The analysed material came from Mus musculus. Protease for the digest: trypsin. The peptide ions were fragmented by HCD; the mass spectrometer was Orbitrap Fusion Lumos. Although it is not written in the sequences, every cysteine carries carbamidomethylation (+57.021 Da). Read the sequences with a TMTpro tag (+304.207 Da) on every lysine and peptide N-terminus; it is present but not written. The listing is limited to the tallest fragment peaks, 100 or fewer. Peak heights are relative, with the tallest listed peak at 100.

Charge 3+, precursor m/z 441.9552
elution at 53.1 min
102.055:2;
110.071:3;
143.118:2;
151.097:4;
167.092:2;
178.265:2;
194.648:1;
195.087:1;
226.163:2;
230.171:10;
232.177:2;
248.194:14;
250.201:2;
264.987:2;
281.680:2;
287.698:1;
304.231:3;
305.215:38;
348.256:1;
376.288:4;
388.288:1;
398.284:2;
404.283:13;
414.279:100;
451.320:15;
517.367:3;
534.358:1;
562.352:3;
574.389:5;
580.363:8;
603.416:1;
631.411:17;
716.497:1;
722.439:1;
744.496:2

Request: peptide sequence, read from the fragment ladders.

With a charge of 3+, the precursor at m/z 441.9552 amounts to 1322.844 Da as a neutral molecule.

Stepping through the b ions from the N-terminus, beginning from a proton (1.007):
b1 404.283: +403.276 = V with the terminal +304.21
b2 517.367: +113.084 = L/I
b3 574.389: +57.022 = G
b4 631.411: +57.022 = G
b5 744.496: +113.085 = L/I
What is left from the last b ion to MH+ less water: 561.34 = a gap, perhaps E + K(+304.21)

What the steps support is VLGGL[gap 561.34]; they leave the rest open. Leu and Ile weigh the same, so both are written L.

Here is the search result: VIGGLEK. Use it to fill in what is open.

561.34: EK(+304.21), 561.345 by calculation
The whole peptide comes to 1322.842 Da, against 1322.844 measured.

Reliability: very strong, 98%
Annotated peaks: 102.06 -> E immonium, 226.16 -> y1++, 281.68 -> y2-H2O++, 305.22 -> whole tag, 376.29 -> a1+, 404.28 -> b1+, 451.32 -> y1+, 517.37 -> b2+, 562.35 -> y2-H2O+, 574.39 -> b3+, 580.36 -> y2+, 603.42 -> a4+, 631.41 -> b4+, 716.50 -> a5+, 744.50 -> b5+